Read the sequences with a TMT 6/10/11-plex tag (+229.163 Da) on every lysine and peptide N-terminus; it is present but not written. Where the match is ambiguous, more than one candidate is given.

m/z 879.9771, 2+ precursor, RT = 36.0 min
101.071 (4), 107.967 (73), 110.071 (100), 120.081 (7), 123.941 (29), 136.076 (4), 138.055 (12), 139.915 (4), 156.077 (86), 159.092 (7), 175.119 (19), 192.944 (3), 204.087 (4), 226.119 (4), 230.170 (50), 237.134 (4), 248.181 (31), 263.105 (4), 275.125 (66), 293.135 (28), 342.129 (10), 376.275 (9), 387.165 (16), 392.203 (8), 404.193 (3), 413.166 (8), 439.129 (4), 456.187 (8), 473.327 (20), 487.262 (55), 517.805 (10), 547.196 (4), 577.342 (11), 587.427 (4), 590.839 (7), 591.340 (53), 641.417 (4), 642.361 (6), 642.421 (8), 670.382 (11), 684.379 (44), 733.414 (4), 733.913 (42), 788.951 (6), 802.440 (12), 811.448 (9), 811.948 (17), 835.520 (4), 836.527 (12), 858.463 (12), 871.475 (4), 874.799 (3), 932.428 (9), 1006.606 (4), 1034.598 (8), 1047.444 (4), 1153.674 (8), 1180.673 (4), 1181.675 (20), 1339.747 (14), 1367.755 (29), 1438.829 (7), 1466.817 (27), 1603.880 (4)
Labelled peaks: 156.077 y1 +H, 293.135 y2 +H, 392.203 y3 +V, 587.427 b1 +K, 1034.598 b5, 517.805 b5^2, 1181.675 b6 +F, 591.340 b6^2, 1367.755 b7 +W, 684.379 b7^2, 1466.817 b8 +V, 733.913 b8^2, 1603.880 b9 +H, 802.440 b9^2, 275.125 y2-H2O, 1006.606 a5, 1153.674 a6, 1339.747 a7, 1438.829 a8, 237.134 int(VH), 110.071 H immonium, 120.081 F immonium, 159.092 W immonium, 230.170 cleaved tag
Peptide call: KGENFFWVHH (secure)
Modifications: only the fixed ones | Elemental formula: C79[13C]8H121N19[15N]2O18 | Theoretical neutral mass: 1757.9408 Da | Intensity explained: 58%

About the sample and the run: Species of origin: Eriocheir sinensis. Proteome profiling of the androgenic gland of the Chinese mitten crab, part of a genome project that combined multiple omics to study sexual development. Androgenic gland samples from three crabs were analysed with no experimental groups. Recorded for this sample: material: androgenic gland. Digestion protease: trypsin. Note that the data were acquired on Q Exactive HF with HCD fragmentation.